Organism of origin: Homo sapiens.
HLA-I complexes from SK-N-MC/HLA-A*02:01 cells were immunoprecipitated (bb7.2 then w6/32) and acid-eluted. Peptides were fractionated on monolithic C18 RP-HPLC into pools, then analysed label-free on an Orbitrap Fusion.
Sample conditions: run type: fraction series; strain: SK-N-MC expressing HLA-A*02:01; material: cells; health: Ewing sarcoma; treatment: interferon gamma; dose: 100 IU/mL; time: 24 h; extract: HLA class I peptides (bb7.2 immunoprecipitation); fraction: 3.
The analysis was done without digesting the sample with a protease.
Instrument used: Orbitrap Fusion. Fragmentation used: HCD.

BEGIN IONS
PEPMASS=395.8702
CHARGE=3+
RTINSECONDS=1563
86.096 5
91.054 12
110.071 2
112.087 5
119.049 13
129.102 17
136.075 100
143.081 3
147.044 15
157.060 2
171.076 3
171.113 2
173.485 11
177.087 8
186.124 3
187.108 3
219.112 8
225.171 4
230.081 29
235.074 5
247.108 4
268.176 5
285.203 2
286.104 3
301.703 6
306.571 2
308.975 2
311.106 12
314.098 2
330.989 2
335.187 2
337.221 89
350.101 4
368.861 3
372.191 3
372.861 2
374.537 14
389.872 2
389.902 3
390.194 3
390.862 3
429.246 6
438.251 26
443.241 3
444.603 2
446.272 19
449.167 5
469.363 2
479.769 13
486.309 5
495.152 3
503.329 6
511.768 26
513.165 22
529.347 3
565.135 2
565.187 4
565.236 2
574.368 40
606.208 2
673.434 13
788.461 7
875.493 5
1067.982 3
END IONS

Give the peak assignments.
177.087 is y2, 446.272 is y4, 574.368 is y5, 673.434 is y6, 337.221 is y6^2, 788.461 is y7, 875.493 is y8, 438.251 is y8^2, 511.768 is y9^2, 311.106 is b2, 513.165 is b4, 429.246 is y4-17, 479.769 is y9-64^2, 247.108 is b2-64, 449.167 is b4-64, 495.152 is b4-18, 374.537 is precursor-64^3, 390.194 is precursor-17^3, 235.074 is internal M[Oxidation]S, 285.203 is internal KR, 350.101 is internal M[Oxidation]SD, 86.096 is Imm-L/I, 112.087 is Imm-R-17, 136.075 is Imm-Y

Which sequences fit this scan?
YM[Oxidation]SDVKRISA
Assignment confidence: 99%

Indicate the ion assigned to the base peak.
m/z: 136.075 | Ion: Imm-Y | Description: the immonium ion of tyrosine